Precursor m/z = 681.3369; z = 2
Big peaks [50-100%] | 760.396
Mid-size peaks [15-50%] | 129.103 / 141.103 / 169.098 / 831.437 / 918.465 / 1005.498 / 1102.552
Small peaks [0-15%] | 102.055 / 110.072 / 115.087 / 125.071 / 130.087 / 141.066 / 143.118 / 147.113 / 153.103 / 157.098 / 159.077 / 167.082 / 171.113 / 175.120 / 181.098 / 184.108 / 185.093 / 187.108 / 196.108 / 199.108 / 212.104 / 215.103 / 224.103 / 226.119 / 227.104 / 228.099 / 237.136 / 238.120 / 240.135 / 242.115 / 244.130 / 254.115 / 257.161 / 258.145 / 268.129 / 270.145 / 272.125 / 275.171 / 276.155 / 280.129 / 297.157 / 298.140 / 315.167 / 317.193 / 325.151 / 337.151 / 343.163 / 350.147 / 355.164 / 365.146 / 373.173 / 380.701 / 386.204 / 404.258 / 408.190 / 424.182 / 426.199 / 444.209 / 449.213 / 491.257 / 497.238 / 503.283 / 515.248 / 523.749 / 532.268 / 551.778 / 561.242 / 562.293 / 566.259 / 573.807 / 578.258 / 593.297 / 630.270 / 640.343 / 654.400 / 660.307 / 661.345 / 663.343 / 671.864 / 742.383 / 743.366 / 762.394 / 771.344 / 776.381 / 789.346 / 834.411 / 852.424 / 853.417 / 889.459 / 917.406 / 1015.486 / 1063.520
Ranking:
1) ASTPSSAPTASSAAR (prob. 0.99)
Mods: none | Calculated mass: 1360.6583 Da | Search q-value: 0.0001 | Taxon: Neurospora crassa | Precursor neutral mass: 1360.659 Da | Stretches of unproven order: A1-S2
Labelled peaks: 141.066: b2-H2O, 141.103: internal AP-CO, 157.098: internal PS-CO, 159.077: b2, 167.082: internal PS-H2O, 169.098: internal AP, 171.113: internal TP-CO, 175.120: y1, 181.098: internal TP-H2O, 185.093: internal PS, 199.108: internal TP, 242.115: b3-H2O, 254.115: internal PSS-H2O, 270.145: internal APT, 272.125: internal PSS, 317.193: y3, 343.163: internal PSSA, 373.173: internal STPS, 380.701: y8++, 426.199: b5-H2O, 444.209: b5, 491.257: y5, 515.248: internal PTASSA, 551.778: y12++, 562.293: y6, 593.297: y13-H2O++, 663.343: y7, 742.383: y8-H2O, 743.366: y8-NH3, 760.396: y8, 831.437: y9, 918.465: y10, 1005.498: y11, 1102.552: y12

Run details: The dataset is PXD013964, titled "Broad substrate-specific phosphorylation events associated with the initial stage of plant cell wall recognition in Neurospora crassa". The sample derives from Neurospora crassa. Proteolytic enzyme: trypsin. The peptides were measured on Q Exactive.